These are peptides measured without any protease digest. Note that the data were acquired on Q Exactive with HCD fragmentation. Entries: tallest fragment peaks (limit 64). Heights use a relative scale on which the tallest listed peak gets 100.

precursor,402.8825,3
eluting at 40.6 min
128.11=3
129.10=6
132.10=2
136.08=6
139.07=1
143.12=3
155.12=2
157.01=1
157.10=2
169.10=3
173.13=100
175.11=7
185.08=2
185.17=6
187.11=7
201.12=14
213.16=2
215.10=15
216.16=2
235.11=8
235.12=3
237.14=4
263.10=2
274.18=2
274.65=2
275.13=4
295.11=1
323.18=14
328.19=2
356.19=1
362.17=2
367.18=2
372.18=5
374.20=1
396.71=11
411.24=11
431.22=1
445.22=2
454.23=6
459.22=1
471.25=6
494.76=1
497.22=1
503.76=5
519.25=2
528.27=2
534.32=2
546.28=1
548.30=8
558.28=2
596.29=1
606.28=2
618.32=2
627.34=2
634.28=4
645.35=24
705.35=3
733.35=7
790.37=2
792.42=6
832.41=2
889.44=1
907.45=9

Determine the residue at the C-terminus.
That is valine (V).

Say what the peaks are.
175.11 y2 +GV | 274.18 y3 +V | 411.24 y4 +H | 548.30 y5 +H | 274.65 y5(2+) | 645.35 y6 +P | 323.18 y6(2+) | 792.42 y7 +F | 396.71 y7(2+) | 907.45 y8 +D | 454.23 y8(2+) | 503.76 y9(2+) +V | 201.12 b2 +SL | 157.10 y2-18 | 889.44 y8-18 | 445.22 y8-18(2+) | 494.76 y9-18(2+) | 173.13 a2 | 185.17 int. LV-28 | 187.11 int. VD-28 | 213.16 int. LV | 215.10 int. VD | 235.11 int. DF-28 | 235.12 int. PH | 237.14 int. HV | 263.10 int. DF | 275.13 int. HH | 328.19 int. LVD | 362.17 int. VDF | 372.18 int. PHH | 374.20 int. HHV | 471.25 int. PHHV | 497.22 int. DFPH | 519.25 int. FPHH | 528.27 int. PHHVG

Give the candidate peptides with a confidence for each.
SLVDFPHHVGV - 99%

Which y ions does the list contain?
y2, y3, y4, y5, y6, y7, y8 and y9.

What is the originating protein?
Protein WWC3 (WWC3, Q9ULE0), residues 311 to 321.